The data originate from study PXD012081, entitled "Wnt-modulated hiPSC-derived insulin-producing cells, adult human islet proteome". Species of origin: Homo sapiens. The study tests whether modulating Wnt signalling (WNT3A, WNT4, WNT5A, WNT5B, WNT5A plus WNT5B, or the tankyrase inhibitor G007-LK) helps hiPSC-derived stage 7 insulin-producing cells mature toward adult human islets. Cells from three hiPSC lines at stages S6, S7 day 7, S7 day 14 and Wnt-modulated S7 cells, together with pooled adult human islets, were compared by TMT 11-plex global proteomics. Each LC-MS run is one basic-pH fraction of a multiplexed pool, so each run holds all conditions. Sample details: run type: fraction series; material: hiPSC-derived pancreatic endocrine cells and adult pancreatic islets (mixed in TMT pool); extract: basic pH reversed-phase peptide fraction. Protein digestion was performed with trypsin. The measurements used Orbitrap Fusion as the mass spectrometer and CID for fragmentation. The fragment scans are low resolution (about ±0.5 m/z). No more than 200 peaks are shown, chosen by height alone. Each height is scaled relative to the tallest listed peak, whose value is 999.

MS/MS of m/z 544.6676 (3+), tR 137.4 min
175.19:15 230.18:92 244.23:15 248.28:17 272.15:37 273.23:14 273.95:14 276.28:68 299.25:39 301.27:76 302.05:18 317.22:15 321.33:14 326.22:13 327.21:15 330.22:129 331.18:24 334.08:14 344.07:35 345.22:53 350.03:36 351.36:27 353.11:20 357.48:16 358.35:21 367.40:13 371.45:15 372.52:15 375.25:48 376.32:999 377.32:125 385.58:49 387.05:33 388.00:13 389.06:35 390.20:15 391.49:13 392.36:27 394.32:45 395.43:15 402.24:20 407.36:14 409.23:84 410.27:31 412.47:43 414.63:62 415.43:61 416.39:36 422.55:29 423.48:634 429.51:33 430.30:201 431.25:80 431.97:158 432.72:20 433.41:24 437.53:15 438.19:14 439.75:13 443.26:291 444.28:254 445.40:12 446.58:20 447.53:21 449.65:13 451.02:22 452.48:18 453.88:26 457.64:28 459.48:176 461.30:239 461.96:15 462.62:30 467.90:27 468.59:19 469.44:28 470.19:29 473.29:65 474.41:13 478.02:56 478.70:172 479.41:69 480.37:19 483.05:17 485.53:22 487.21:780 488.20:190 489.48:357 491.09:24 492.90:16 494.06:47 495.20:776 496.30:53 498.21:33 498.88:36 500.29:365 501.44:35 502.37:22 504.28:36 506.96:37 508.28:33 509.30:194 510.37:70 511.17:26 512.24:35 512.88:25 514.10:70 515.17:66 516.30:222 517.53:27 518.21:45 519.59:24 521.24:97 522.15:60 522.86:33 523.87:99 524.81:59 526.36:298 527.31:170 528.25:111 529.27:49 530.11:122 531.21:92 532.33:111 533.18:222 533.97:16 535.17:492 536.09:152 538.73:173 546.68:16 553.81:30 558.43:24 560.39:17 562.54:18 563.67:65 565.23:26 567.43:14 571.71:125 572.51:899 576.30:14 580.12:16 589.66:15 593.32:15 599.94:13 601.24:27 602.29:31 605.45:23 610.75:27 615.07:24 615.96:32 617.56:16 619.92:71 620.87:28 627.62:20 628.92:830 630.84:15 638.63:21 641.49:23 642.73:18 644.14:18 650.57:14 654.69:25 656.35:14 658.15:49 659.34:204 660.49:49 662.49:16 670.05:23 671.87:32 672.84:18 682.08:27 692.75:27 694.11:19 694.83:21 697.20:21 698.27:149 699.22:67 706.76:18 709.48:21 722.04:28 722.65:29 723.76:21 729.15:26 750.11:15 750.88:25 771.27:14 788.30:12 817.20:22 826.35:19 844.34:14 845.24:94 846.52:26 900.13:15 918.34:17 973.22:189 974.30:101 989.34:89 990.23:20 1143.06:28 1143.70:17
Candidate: (+229.16)-SIGPNFQLGLK(+229.16) (confidence 0.99)
Modifications: a TMT 6/10/11-plex tag on the N-terminus and a TMT 6/10/11-plex tag on K11
Calculated monoisotopic mass: 1630.9812 Da
Share of listed intensity explained: 37%
Cleavages seen: 6 of 10
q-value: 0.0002
Protein: Calponin-3 (CNN3, Q15417)
Species: Homo sapiens
Order not fixed by the main ion series: S1-I2, G3-N5, L8-G9
Interpreted peaks: 376.32 = y1, 572.51 = b9 2+, 628.92 = b10 2+, 487.21 = b3 or b7 2+, 423.48 = b6 2+, 489.48 = y2, 659.34 = y4, 430.30 = b2, 538.73 = p-H2O 3+, 698.27 = b5, 330.22 = y4 2+, 377.32 = y1 13C, 845.24 = b6, 431.25 = b2 13C, 699.22 = b5 13C, 660.49 = y4 13C